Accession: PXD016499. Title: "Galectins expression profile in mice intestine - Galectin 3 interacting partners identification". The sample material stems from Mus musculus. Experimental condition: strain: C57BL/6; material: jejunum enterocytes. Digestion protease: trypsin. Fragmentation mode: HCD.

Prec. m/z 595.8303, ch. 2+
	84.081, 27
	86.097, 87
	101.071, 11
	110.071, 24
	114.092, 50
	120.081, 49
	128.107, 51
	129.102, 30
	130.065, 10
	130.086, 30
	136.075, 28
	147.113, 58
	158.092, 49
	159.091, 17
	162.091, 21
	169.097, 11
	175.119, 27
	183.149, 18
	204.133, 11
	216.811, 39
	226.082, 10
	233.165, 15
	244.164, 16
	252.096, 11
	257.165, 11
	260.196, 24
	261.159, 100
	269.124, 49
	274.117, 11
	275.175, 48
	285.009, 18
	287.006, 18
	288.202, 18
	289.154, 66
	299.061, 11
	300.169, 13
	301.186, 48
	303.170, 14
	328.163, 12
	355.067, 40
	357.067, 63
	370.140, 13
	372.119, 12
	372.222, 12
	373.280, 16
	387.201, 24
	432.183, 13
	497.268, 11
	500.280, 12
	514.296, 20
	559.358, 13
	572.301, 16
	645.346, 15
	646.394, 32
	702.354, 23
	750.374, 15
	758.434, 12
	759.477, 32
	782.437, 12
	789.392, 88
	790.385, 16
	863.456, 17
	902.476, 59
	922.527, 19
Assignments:
- 147.113: y1 +K
- 260.196: y2 +I
- 373.280: y3 +L
- 559.358: y4 +W
- 646.394: y5 +S
- 759.477: y6 +L
- 922.527: y7 +Y
- 269.124: b2 +[Delta:H(2)C(2)]-NQ
- 432.183: b3 +Y
- 129.102: y1-H2O
- 130.086: y1-NH3
- 252.096: b2-NH3
- 387.201: int LSW
- 84.081: Imm-K-NH3
- 86.097: Imm-L/I
- 101.071: Imm-Q
- 136.075: Imm-Y
- 159.091: Imm-W
Sequences that fit:
1) [Delta:H(2)C(2)]-NQYLSWLIK 85%
2) none of these 15%
Modified residues: an acetaldehyde adduct on the N-terminus
Matched intensity: 29%
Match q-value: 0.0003
From protein: Arylacetamide deacetylase (Aadac, Q99PG0)
Location: 388-396
Taxon: Mus musculus
Observed mass: 1189.646 Da
Order taken from the database: N1-Q2